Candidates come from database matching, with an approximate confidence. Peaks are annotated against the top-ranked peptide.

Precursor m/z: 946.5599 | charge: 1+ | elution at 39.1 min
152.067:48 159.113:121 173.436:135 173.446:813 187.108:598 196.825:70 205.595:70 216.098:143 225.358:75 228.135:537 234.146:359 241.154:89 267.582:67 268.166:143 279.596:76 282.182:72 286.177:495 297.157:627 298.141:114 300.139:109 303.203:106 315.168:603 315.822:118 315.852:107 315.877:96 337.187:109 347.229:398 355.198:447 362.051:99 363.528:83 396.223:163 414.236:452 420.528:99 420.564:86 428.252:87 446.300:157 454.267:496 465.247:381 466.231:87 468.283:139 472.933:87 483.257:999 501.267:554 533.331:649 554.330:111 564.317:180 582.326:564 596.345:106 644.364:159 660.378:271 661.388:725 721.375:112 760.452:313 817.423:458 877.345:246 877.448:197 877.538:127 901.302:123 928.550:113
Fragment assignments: 234.146 [y2 +SK] | 347.229 [y3 +L] | 446.300 [y4 +V] | 533.331 [y5 +S] | 661.388 [y6 +Q] | 760.452 [y7 +V] | 187.108 [b2 +SV] | 286.177 [b3 +V] | 414.236 [b4 +Q] | 501.267 [b5 +S] | 644.364 [y6-NH3] | 396.223 [b4-H2O] | 483.257 [b5-H2O] | 582.326 [b6-H2O] | 159.113 [a2] | 928.550 [precursor-H2O] | 216.098 [int. QS] | 228.135 [int. VQ] | 297.157 [int. VQS-H2O] | 315.168 [int. VQS] | 428.252 [int. QSVL]
Sequence: SVVQSVLSK
How sure: high, 99%
Monoisotopic mass: 945.5495 Da
Error: +3.3 ppm
Explained intensity: 58%
Bonds covered: 6 of 8
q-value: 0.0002
Measured neutral mass: 945.553 Da

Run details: Sample species: Homo sapiens. Note that the peptides were measured with no protease digestion. Acquisition was done on Orbitrap Fusion.